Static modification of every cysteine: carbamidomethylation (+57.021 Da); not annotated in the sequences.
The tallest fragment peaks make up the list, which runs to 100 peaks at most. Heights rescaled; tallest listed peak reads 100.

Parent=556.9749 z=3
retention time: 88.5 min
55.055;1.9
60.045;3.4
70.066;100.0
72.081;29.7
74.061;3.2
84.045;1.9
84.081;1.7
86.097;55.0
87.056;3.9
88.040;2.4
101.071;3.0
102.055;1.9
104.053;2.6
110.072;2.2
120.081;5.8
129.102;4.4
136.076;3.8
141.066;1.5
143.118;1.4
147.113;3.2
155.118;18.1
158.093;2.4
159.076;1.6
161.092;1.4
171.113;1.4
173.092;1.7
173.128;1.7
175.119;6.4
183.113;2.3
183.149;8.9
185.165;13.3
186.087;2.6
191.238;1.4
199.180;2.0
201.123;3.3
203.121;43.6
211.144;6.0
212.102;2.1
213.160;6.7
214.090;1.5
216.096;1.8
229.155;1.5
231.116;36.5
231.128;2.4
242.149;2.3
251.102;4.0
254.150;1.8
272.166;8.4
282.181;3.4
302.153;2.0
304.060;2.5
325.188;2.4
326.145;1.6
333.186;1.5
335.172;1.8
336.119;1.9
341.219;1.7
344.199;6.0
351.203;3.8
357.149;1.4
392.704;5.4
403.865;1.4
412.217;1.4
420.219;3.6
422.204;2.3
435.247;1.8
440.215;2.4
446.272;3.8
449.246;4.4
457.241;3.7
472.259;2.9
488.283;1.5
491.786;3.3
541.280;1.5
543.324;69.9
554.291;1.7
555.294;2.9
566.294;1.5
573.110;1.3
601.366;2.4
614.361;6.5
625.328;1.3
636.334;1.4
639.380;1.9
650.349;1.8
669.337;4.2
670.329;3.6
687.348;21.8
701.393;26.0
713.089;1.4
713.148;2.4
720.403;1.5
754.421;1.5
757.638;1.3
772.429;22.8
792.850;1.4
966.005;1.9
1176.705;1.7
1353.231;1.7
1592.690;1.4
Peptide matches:
1. VMLGATNPLASAPGTIR (99%)
Formula: C72H125N21O22S
Calculated mass: 1667.9029 Da
Bond coverage: 10 of 16
Measured neutral mass: 1667.903 Da
Order not fixed by the main ion series: V1-M2, G4-A5, T6-N7, P8-L9, G14-I16
Marked peaks:
60.045 → imm(S)
70.066 → imm(P)
72.081 → imm(V)
74.061 → imm(T)
86.097 → imm(L/I)
87.056 → imm(N)
104.053 → imm(M)
141.066 → int AS-H2O
143.118 → int LG-CO
158.093 → y1-NH3
159.076 → int AS
171.113 → int LG
173.092 → int AT
175.119 → y1
183.149 → int PL-CO
203.121 → a2
211.144 → int PL
212.102 → int NP
216.096 → int TN
231.116 → b2
242.149 → int LGA
272.166 → y5++
282.181 → int PLA
302.153 → int MLG
325.188 → int NPL
344.199 → b3
351.203 → y7++
446.272 → y4
472.259 → b5
491.786 → y10++
543.324 → y5
555.294 → b6-H2O
614.361 → y6
669.337 → b7-H2O
687.348 → b7
701.393 → y7
754.421 → y8-H2O
772.429 → y8

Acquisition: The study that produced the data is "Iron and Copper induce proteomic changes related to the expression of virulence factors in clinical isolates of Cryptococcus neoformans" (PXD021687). Organism(s): Cryptococcus neoformans VNI. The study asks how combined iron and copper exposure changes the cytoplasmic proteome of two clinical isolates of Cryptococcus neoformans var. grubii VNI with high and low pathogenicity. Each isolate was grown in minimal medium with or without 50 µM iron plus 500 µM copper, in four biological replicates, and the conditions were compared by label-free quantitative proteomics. The sample: strain: clinical isolate 2807 (VNI); material: cytoplasmic protein extract of yeast cells; medium: minimal medium. Digested with trypsin. These spectra were measured on Q Exactive HF.